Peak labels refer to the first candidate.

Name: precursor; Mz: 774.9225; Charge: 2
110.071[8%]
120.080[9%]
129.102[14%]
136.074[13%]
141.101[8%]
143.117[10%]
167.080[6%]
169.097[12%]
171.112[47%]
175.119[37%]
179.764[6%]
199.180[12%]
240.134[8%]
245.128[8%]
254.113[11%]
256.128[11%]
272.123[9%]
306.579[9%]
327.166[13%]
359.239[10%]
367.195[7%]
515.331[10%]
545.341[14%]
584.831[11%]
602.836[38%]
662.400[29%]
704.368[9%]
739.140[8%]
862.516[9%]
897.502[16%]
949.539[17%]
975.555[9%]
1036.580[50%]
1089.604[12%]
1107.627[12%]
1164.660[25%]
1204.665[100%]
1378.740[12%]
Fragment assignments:
F immonium 120.08
internal-PA-CO 141.10
a2 143.12
internal-PA 169.10
b2 171.11
y1 175.12
b3-H2O 240.13
internal-SSP-H2O 254.11
internal-SPA 256.13
internal-SSP 272.12
b4-H2O 327.17
y3 359.24
y5 515.33
y12(2+) 602.84
y6 662.40
y8 862.52
y9 949.54
y10 1036.58
y11-H2O 1089.60
y11 1107.63
y12 1204.67
y14 1378.74
Candidate peptides:
* VASSPASSTVFGVALR [99%]
Mods: none
Formula: C68H113N19O22
Precursor error: -0.2 ppm
Matched intensity: 73%
Order not fixed by the main ion series: V1-A2, T9-V10, G12-V13, A14-L15

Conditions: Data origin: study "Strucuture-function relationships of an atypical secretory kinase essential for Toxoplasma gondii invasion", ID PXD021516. Sample organism: Toxoplasma gondii GT1. The protease here was trypsin. Instrument for these spectra: Q Exactive Plus.